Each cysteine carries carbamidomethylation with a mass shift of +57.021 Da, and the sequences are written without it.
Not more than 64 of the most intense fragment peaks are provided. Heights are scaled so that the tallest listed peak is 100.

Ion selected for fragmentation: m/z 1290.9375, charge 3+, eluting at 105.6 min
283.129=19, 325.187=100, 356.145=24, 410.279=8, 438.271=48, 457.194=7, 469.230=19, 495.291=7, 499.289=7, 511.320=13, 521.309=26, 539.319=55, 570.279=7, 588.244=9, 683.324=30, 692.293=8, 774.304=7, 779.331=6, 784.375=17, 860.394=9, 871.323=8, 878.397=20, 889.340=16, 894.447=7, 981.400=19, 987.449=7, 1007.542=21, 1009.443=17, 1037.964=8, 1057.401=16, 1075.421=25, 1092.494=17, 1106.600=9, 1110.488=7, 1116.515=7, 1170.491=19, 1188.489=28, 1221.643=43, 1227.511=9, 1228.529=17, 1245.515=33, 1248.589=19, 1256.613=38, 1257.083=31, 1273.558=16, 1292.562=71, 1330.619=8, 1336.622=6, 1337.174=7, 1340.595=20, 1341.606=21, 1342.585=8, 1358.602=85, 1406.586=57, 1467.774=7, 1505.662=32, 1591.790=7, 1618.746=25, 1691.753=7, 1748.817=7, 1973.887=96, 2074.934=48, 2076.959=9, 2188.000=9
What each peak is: {"283.129": "y2", "981.400": "y8", "1406.586": "y12", "1505.662": "y13", "1618.746": "y14", "1973.887": "y17", "987.449": "y17^2+", "2074.934": "y18", "1037.964": "y18^2+", "2188.000": "y19", "1256.613": "y22^2+", "588.244": "b5", "774.304": "b7", "889.340": "b8", "1075.421": "b9", "1188.489": "b10", "1245.515": "b11", "1358.602": "b12", "1273.558": "y11-H2O", "871.323": "b8-H2O", "1057.401": "b9-H2O", "1170.491": "b10-H2O", "1227.511": "b11-H2O", "1340.595": "b12-H2O", "1330.619": "a12", "325.187": "PQV internal", "356.145": "PEE internal", "438.271": "IPQV internal", "457.194": "TPEE internal", "469.230": "PEEI internal", "539.319": "PQVIT internal", "683.324": "PEEIVD internal", "1341.606": "b12-H2O isotope"}
Putative IDs:
  EAMQQADDWLGIPQVITPEEIVDPNVDEHSVMTY selected as M+1, 90%
Modified residues: none
Bonds covered: 15 of 33
Protein: Filamin-A (FLNA, P21333)
Protein positions: 227-260
Species: Homo sapiens
Precursor neutral mass: 3869.791 Da (M+1 peak)
Order not shown by the fragments: E1-Q5, A6-D7, P13-V15, P18-E20, D23-V26, D27-M32, T33-Y34

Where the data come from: Sample species: Homo sapiens. Proteomic comparison of early stage (IA/IB) lung adenocarcinoma tumor tissue with matched adjacent non-malignant lung tissue from current or former smokers, 38 paired samples. Each sample was analysed in triplicate LC-MS/MS runs in randomized blocks; proteins were related to clinicopathological variables and survival. Experimental condition: material: lung tissue; clinical group: adjacent non-malignant lung tissue; method: nanoLC-MS/MS, Q Exactive Plus, data-dependent, label-free. Ions fragmented via HCD.